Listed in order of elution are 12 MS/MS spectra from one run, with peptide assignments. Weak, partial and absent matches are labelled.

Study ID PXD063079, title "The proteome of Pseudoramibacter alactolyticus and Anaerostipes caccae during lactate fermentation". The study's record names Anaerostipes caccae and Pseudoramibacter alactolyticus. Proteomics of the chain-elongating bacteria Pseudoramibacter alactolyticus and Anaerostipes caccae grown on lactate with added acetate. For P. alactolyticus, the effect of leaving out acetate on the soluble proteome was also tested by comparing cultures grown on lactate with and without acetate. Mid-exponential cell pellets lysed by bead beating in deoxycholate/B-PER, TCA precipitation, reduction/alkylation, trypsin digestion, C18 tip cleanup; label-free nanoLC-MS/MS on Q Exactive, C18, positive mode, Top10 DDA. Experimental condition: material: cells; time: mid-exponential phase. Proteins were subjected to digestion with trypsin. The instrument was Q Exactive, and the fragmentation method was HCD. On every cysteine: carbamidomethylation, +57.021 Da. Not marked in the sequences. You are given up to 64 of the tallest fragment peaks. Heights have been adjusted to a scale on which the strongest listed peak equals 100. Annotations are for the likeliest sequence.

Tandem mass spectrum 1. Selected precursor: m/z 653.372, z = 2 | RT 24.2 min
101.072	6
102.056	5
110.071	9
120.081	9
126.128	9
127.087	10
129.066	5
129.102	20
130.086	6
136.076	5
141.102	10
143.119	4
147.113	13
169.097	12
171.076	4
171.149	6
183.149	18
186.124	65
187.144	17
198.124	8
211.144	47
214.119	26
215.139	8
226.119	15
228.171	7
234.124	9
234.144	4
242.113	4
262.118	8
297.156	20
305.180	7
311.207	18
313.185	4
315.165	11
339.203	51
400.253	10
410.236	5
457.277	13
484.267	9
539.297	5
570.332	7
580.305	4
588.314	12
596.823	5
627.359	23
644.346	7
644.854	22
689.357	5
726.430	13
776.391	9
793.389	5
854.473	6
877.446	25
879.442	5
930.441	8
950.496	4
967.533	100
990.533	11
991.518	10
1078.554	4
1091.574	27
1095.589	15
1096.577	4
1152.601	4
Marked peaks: none made
Best hit: no peptide assigned
Part of the spectrum fits: NVTITSTMGPGVK (2+, m/z 652.85): y1 147.113, b2 214.119, b3 315.165, y4 400.253, y5 457.277, y6 588.314, y9 877.446, y10 990.533, y11 1091.574

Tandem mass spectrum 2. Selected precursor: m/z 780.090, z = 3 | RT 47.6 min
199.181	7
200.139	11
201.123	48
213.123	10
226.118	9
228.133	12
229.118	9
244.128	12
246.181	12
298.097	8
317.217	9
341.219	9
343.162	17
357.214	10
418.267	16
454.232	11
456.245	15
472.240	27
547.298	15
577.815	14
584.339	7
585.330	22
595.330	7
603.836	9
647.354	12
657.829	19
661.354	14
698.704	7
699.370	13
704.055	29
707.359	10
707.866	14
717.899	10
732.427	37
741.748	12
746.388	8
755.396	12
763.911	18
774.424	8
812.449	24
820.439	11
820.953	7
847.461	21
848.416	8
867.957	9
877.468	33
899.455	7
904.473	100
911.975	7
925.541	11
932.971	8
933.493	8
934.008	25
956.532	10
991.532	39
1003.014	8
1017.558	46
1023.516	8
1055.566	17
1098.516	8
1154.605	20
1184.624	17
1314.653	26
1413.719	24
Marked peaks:
201.123 → a2
229.118 → b2
246.181 → y2
317.217 → y3
341.219 → int INI
343.162 → int DIN
357.214 → b3
418.267 → y4
454.232 → b4-H2O
456.245 → int DINI
472.240 → b4
585.330 → b5
661.354 → b11 2+
699.370 → b6
717.899 → b12 2+
732.427 → y8
746.388 → b13 2+
812.449 → b7
867.957 → y17-H2O 2+
925.541 → b8
1184.624 → b10
Best hit: DIKDINIIVCHLGNGASVTAVK with an M+1 precursor, high, 90%

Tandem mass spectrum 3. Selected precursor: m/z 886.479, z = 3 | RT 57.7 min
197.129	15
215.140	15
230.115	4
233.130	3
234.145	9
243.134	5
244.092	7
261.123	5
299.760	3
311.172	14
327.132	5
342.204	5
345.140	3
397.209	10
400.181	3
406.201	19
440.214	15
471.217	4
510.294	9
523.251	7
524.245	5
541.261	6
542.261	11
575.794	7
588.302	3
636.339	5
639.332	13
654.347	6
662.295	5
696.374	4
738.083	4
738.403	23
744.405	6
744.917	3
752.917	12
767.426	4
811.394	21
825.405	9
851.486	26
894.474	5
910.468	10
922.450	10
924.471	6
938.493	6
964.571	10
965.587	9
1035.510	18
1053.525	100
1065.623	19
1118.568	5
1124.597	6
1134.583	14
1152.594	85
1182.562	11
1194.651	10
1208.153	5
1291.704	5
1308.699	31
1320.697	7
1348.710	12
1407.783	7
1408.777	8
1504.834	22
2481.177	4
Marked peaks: none made
Best hit: no confident match

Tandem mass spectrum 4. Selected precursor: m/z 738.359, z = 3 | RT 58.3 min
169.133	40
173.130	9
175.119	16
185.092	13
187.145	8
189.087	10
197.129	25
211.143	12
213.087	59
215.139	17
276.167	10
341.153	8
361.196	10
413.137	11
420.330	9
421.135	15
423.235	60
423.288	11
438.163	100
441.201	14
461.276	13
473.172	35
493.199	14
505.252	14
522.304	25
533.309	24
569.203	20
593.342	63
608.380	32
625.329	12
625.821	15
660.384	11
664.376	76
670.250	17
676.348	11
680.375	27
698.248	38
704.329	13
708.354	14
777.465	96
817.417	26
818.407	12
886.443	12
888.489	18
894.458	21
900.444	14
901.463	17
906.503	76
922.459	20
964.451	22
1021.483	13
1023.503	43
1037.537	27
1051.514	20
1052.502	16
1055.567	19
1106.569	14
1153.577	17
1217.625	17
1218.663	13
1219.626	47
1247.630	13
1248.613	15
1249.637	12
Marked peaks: none made
Best hit: no confident match

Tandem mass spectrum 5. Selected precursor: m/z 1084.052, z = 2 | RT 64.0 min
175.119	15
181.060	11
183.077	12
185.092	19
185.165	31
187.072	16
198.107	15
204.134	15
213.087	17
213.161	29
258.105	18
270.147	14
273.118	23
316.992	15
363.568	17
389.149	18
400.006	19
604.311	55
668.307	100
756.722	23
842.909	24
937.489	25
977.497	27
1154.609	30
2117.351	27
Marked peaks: none made
Best hit: no confident match

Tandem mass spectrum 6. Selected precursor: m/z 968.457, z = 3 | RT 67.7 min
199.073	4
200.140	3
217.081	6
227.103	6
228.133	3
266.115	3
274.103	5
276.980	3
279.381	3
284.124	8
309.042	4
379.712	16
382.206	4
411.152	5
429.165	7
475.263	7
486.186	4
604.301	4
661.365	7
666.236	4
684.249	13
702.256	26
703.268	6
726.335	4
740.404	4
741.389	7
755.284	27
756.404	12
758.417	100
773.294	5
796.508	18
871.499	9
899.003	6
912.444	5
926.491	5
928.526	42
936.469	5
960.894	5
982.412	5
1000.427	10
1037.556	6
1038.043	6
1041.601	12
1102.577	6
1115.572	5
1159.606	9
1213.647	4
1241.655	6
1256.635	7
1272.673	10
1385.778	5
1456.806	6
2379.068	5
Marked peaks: none made
Best hit: none found

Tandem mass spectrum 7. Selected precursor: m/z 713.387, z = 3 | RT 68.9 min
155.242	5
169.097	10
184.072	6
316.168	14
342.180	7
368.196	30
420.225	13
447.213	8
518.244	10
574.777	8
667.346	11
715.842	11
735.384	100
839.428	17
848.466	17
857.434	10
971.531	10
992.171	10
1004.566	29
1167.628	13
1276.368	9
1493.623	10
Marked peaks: none made
Best hit: no confident match
Part of the spectrum fits: EGINVTATAIYGVIPAFMAAK (3+, m/z 713.06): y4 420.225, y7 735.384, y8 848.466, b9 857.434, y10 1004.566, y11 1167.628

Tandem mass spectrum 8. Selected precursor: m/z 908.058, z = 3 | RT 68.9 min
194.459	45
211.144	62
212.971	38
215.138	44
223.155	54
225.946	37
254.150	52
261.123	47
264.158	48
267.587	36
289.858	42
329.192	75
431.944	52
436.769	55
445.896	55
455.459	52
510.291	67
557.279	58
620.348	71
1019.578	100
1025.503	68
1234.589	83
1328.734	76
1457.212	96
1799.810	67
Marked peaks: none made
Best hit: not identified

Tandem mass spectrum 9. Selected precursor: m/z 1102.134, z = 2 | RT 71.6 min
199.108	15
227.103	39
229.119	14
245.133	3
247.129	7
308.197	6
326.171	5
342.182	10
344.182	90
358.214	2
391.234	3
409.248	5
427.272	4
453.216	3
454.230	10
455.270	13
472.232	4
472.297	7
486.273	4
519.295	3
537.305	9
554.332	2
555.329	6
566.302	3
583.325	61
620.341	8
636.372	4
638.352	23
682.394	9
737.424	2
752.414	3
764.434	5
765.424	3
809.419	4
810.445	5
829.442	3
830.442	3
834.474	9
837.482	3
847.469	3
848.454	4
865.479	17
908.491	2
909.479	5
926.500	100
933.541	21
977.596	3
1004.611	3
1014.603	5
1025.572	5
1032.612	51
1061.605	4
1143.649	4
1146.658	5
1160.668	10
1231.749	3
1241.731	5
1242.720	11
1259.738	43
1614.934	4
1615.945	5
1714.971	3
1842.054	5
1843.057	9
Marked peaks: none made
Best hit: unassigned

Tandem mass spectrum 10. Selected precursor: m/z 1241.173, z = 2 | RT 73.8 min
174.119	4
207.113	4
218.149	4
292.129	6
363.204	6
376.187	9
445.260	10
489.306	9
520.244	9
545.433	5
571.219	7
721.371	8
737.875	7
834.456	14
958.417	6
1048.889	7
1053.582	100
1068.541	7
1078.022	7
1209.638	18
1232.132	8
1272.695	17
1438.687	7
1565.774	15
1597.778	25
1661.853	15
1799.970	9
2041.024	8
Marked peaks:
218.149 → y2
376.187 → b3
445.260 → int PPLH
489.306 → y5
721.371 → int PPLHEF
1053.582 → y19 2+
1209.638 → b10
1272.695 → y12
Best hit: FLDPPLHEFLPTTLEEISALAK, low, 60%

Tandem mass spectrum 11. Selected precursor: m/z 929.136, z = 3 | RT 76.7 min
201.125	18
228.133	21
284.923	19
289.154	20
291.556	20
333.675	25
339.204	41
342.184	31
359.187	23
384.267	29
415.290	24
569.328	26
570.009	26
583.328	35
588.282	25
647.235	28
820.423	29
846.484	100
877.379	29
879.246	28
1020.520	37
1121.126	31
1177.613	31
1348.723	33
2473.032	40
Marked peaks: none made
Best hit: unassigned

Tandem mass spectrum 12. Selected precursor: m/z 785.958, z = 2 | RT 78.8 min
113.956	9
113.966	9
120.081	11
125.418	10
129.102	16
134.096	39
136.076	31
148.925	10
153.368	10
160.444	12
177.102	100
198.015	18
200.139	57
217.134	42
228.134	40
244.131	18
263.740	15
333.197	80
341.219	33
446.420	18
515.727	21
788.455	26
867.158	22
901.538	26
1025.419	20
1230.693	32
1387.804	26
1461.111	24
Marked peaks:
129.102 → y1-H2O
200.139 → a2
228.134 → b2
341.219 → b3
788.455 → y7
901.538 → y8
1230.693 → y11
Best hit: NLLSEILSDVIVQK, high, 90%